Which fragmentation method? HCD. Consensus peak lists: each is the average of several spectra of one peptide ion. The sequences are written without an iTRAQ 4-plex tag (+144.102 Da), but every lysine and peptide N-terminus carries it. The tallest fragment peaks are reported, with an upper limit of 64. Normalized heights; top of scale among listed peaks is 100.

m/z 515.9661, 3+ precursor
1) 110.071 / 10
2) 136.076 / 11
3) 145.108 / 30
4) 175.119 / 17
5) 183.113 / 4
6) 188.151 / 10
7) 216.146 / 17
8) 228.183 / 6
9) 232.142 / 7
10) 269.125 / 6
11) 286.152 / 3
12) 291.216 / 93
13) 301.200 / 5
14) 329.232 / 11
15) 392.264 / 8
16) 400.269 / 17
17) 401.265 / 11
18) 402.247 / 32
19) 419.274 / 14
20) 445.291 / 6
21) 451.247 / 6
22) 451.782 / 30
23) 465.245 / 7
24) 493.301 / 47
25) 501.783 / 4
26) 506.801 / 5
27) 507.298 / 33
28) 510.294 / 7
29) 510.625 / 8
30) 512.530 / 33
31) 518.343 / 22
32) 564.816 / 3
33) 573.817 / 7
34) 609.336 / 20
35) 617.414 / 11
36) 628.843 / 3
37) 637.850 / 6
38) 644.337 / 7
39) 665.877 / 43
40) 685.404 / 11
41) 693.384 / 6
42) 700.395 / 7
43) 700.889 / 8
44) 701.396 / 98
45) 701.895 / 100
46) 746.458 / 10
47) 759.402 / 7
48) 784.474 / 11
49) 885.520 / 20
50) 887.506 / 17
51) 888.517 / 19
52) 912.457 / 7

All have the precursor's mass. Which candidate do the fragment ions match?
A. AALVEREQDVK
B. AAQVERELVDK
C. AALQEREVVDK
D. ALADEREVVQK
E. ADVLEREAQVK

Candidate D, ALADEREVVQK.

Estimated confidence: 99%
Assignments: 291.216 y1; 419.274 y2; 518.343 y3; 617.414 y4; 746.458 y5; 451.782 y6++; 573.817 y8++; 609.336 y9++; 665.877 y10++; 216.146 b1; 329.232 b2; 400.269 b3; 644.337 b5; 465.245 b7++; 401.265 y2-H2O; 402.247 y2-NH3; 507.298 y7-H2O++; 564.816 y8-H2O++; 912.457 b7-NH3; 188.151 a1; 510.294 prec-NH3+++; 286.152 internal ER; 145.108 intact tag; 510.625 prec-NH3+++ 13C